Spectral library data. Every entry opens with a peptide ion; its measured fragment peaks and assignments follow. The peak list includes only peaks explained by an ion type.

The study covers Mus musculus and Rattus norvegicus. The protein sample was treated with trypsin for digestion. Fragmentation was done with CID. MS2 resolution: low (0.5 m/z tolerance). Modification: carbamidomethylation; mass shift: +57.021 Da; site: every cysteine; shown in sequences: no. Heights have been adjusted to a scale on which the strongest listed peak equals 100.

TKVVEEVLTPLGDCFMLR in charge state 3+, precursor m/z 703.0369
[500.48,8] (b9++);
[554.99,100] (y9++);
[557.34,3] (b5);
[566.34,5] (y4);
[605.53,29] (y10++ or b11++);
[634.08,4] (b12++);
[726.46,6] (y5);
[771.61,4] (b14++);
[785.51,10] (b7);
[786.49,4] (b7 iso1);
[840.45,3] (y14++);
[841.43,9] (y6);
[842.33,5] (y6 iso1);
[898.48,44] (y7);
[899.51,15] (y7 iso1);
[999.62,30] (b9);
[1000.63,15] (b9 iso1);
[1011.49,8] (y8);
[1012.57,3] (y8 iso1);
[1108.58,16] (y9);
[1109.54,8] (y9 iso1)
Estimated confidence: 99%

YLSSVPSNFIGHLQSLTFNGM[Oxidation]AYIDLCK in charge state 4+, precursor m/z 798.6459
[420.29,13] (y3);
[532.34,14] (b5-H2O);
[535.28,29] (y4);
[536.30,9] (y4 iso1);
[543.88,7] (y9++);
[550.27,22] (b5);
[648.42,61] (y5);
[649.36,14] (y5 iso1);
[811.47,41] (y6);
[812.38,17] (y6 iso1);
[863.72,20] (b16-H2O++);
[881.74,100] (y23+++);
[882.51,57] (y7);
[883.47,14] (y7 iso1);
[987.75,12] (b18-H2O++);
[996.77,11] (b18++);
[1044.71,14] (b19-H2O++);
[1053.71,16] (b19++);
[1073.31,10] (b20-H2O++);
[1082.01,8] (b20++)
Estimated confidence: 99%

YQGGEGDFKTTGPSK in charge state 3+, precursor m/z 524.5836
[275.05,3] (b2-NH3);
[292.10,7] (b2);
[424.42,2] (y8-H2O++);
[433.33,14] (y8++);
[590.31,3] (y6);
[632.01,4] (y13-H2O++);
[641.01,100] (y13++);
[707.29,2] (b7);
[837.43,5] (b8-NH3)
Estimated confidence: 99%